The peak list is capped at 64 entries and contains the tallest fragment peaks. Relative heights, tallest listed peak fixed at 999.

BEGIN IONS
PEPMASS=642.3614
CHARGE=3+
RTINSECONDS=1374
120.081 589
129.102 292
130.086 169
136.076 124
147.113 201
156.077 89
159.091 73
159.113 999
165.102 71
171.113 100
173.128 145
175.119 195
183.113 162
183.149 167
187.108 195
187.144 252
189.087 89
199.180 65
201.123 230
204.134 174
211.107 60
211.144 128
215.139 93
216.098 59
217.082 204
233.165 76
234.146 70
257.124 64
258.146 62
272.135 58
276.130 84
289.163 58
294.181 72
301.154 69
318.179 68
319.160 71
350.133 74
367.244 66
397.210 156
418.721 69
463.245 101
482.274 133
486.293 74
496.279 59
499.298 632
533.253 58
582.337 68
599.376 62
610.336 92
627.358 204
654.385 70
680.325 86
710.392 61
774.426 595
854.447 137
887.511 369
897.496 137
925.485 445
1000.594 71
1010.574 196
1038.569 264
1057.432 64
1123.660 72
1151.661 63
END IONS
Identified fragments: F immonium (120.081), internal IS-CO (173.128), y1 (175.119), internal IS-H2O (183.113), internal PI-CO (183.149), internal IS (201.123), internal PI (211.144), internal SQ (216.098), internal QQ (257.124), y2-NH3 (272.135), y2 (289.163), b3 (367.244), b8-H2O^2+ (418.721), b9^2+ (463.245), y4-NH3 (482.274), y4 (499.298), b5 (582.337), y5-NH3 (610.336), y5 (627.358), b6 (710.392), y6 (774.426), b8 (854.447), y7 (887.511), a9 (897.496), b9 (925.485), y8 (1000.594), a10 (1010.574), b10 (1038.569), a11 (1123.660), b11 (1151.661)
Proposed peptide: RPISQQSGAIIFQPINR [very high]
Chemical formula: C85H141N27O24
Monoisotopic mass: 1924.0643 Da
Matched intensity: 55%
Backbone bonds with an ion: 11 of 16
Protein match: Breast cancer anti-estrogen resistance protein 3 homolog (Bcar3, Q9QZK2)
Species: Mus musculus
Precursor neutral mass: 1924.062 Da

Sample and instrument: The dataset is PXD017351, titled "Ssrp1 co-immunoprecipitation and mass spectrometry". This sample is of Mus musculus origin. Experimental condition: strain: E14 embryonic stem cells; material: cells; treatment: bait: 3HA-Ssrp1; extract: anti-HA immunoprecipitation. Digestion enzyme: trypsin. Acquisition: HCD on Q Exactive.